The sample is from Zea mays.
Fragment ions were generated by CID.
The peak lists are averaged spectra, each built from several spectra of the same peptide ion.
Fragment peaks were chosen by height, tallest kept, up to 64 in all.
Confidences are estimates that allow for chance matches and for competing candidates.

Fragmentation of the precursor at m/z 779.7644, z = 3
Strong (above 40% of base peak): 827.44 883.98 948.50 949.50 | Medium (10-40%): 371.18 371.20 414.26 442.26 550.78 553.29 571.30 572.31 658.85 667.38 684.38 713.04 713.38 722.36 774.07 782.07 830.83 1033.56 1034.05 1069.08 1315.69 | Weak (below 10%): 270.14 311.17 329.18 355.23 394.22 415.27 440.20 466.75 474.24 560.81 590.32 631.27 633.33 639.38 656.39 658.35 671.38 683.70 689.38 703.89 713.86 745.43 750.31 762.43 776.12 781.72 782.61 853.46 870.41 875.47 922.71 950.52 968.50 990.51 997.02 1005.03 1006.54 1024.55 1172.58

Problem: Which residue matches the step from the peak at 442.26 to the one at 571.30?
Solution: Gap 129.04: glutamate (E), residue mass 129.04.

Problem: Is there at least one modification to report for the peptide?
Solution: Nope.

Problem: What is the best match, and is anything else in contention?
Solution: SIAGLELPIQPLHTMVLYWR - 99%

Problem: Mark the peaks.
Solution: y(7) 968.50, y(8)^2 553.29, y(10) 1315.69, y(10)^2 658.35, y(11)^2 722.36, y(13)^2 827.44, y(14)^2 883.98, y(15)^2 948.50, y(16)^2 1005.03, y(17)^2 1033.56, y(17)^3 689.38, y(18)^2 1069.08, y(18)^3 713.04, b(4) 329.18, b(5) 442.26, b(6) 571.30, b(7) 684.38, y(11)-18^2 713.38, y(11)-17^2 713.86, y(14)-17^2 875.47, y(17)-18^2 1024.55, b(4)-18 311.17, a(7) 656.39, precursor-17^3 774.07, int. IAGL 355.23, int. AGLE 371.18, y(17)^2 iso1 1034.05